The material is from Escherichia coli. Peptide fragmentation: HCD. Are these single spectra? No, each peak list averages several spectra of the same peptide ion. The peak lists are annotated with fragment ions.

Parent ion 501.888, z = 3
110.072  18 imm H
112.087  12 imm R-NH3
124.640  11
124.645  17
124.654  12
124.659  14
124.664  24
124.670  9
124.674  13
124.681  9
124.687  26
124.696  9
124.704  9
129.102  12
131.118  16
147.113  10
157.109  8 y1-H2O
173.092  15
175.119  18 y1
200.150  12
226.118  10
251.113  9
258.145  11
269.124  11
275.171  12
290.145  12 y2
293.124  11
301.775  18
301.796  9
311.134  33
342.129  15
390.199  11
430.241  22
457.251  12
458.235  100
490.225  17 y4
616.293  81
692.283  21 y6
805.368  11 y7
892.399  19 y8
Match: LC[Carbamidomethyl]SNHSISDAEDR, 0.99
Calculated mass: 1502.6420 Da
Share of listed intensity explained: 19%
Backbone bonds with an ion: 6 of 12
Organism: Escherichia coli